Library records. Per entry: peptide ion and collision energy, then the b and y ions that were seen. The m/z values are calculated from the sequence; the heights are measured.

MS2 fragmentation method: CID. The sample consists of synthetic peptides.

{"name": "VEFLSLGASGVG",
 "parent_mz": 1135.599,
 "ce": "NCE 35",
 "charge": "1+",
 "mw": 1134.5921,
 "mz": [1060.567, 961.499, 817.445, 904.477, 689.387, 647.336, 907.488, 560.304, 746.408, 760.420],
 "relInt": [100, 13, 10, 9, 5, 4, 4, 3, 3, 1],
 "annotation": ["b11", "b10", "b8", "b9", "b6", "y8", "y10", "y7", "b7", "y9"]}

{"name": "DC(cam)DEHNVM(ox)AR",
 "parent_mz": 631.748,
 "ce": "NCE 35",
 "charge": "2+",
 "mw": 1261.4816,
 "mz": [574.235, 743.362, 606.303, 494.219, 870.305, 492.260, 657.193, 872.404, 771.236, 987.431, 391.092, 393.191, 329.100, 435.656, 520.134, 436.706, 1017.340, 1088.377, 246.156, 276.065, 372.185],
 "relInt": [100, 37, 36, 19, 18, 16, 14, 14, 13, 12, 11, 11, 9, 9, 9, 8, 6, 6, 3, 3, 3],
 "annotation": ["y9²⁺", "y6", "y5", "y8²⁺", "b7", "y4", "b5", "y7", "b6", "y8", "b3", "y3", "b5²⁺", "b7²⁺", "b4", "y7²⁺", "b8", "b9", "y2", "b2", "y6²⁺"]}

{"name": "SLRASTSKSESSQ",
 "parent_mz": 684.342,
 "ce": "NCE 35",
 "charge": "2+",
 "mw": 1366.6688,
 "mz": [831.468, 1047.543, 515.294, 524.275, 567.791, 611.307, 703.373, 616.341, 584.284, 918.500, 537.215, 321.140, 357.224, 1011.459, 428.262, 450.183, 665.310, 752.342, 234.108, 459.754, 853.390, 940.422, 506.233, 1134.575, 1221.607, 1167.560, 416.238],
 "relInt": [100, 42, 31, 30, 29, 28, 28, 27, 21, 20, 17, 16, 16, 14, 13, 10, 10, 9, 8, 6, 6, 6, 5, 5, 5, 2, 1],
 "annotation": ["b8", "b10", "b5", "b10²⁺", "b11²⁺", "b12²⁺", "b7", "b6", "y11²⁺", "b9", "y5", "y3", "b3", "y10", "b4", "y4", "y6", "y7", "y2", "b9²⁺", "y8", "y9", "y10²⁺", "b11", "b12", "y11", "b8²⁺"]}

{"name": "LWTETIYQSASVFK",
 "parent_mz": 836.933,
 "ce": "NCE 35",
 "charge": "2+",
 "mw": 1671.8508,
 "mz": [929.473, 1373.695, 480.282, 638.351, 766.409, 1143.604, 744.393, 1042.557, 1193.584, 551.319, 1272.647, 294.181, 300.171, 1035.515, 631.309, 393.250, 780.391, 907.456, 1122.547, 1526.753, 530.261, 1379.684, 401.218, 1280.616, 383.708, 687.351],
 "relInt": [100, 40, 27, 26, 26, 25, 24, 21, 11, 10, 10, 9, 8, 8, 7, 5, 5, 5, 5, 5, 4, 4, 3, 3, 2, 2],
 "annotation": ["y8", "y12", "y4", "y6", "y7", "y10", "b6", "y9", "b10", "y5", "y11", "y2", "b2", "b8", "b5", "y3", "y13²⁺", "b7", "b9", "b13", "b4", "b12", "b3", "b11", "y7²⁺", "y12²⁺"]}

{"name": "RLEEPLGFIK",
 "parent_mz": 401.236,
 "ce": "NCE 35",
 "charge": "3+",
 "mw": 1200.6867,
 "mz": [464.287, 337.715, 528.278, 369.711, 313.169, 625.330, 270.192, 674.424, 577.371, 264.642, 232.647, 147.113, 471.756, 130.602, 407.265, 260.197, 466.758, 200.121],
 "relInt": [100, 80, 64, 37, 34, 27, 26, 20, 13, 10, 7, 6, 6, 5, 4, 3, 3, 2],
 "annotation": ["y4", "y6²⁺", "b4", "b6²⁺", "b5²⁺", "b5", "b2", "y6", "y5", "b4²⁺", "y4²⁺", "y1", "b8²⁺", "y2²⁺", "y3", "y2", "y8²⁺", "b3²⁺"]}